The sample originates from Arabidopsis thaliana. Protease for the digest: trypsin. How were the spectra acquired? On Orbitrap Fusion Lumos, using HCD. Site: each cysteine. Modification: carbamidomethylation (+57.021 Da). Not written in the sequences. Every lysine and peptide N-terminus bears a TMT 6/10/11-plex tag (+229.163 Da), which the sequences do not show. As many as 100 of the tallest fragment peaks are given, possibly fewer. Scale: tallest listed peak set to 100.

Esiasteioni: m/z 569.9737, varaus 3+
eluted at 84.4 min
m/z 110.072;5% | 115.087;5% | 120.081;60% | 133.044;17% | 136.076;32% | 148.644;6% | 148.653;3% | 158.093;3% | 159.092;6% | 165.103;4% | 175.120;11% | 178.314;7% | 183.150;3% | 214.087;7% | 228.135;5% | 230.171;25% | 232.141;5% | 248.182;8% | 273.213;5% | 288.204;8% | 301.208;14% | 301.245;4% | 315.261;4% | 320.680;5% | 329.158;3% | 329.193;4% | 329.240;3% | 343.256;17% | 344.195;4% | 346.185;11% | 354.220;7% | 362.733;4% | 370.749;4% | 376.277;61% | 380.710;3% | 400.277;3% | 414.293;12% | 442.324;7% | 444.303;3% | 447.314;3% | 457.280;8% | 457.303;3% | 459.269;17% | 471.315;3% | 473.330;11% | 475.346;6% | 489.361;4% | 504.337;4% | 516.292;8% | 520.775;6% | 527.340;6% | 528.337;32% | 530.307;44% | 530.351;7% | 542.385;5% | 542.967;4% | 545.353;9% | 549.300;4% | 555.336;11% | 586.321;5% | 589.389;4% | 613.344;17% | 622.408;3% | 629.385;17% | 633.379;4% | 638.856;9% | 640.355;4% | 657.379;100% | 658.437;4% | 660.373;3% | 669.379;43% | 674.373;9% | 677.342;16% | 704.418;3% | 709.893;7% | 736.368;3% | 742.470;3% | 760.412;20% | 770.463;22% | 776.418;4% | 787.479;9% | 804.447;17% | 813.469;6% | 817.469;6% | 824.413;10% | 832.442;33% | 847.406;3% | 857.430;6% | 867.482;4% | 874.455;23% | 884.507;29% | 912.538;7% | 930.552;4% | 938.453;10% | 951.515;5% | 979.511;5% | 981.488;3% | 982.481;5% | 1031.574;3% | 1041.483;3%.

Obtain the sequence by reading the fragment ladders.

The precursor ion at m/z 569.9737 carries charge 3+, so its neutral mass is 1706.899 Da.

y-ion ladder, read starting at the C-terminus, from H2O plus a proton (19.018):
y1 175.120: +156.102 = R
y2 232.141: +57.021 = G
y3 346.185: +114.044 = N
y4 459.269: +113.084 = L/I
y5 530.307: +71.038 = A
y6 677.342: +147.035 = M(+15.99)
y7 824.413: +147.071 = F
y8 938.453: +114.040 = N
What remains between the final y ion and the whole peptide (MH+)? 769.45 = an unread stretch

The b series goes from the N-terminus, and its starting value is a proton (1.007):
b1 301.208: +300.201 = A with the terminal +229.16
b2 414.293: +113.085 = L/I
b3 528.337: +114.044 = N
b4 657.379: +129.042 = E
b5 770.463: +113.084 = L/I
b6 884.507: +114.044 = N
b7 1031.574: +147.067 = F

Spectrum assigned to ALNELNFM[Oxidation]ALNGR (calc. 1706.898 Da). Telling L from I takes more than these masses.

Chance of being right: 0.99
Annotated peaks: imm F 120.081; y1-NH3 158.093; y1 175.120; intact tag 230.171; y2 232.141; a1 273.213; b1 301.208; y3-NH3 329.158; y3 346.185; b2 414.293; y4 459.269; b3 528.337; y5 530.307; y6-CH4SO 613.344; a4 629.385; b4-NH3 640.355; b4 657.379; y6 677.342; a5 742.470; y7-CH4SO 760.412; b5 770.463; y7 824.413; b6-NH3 867.482; y8-CH4SO 874.455; b6 884.507; y8 938.453; b7 1031.574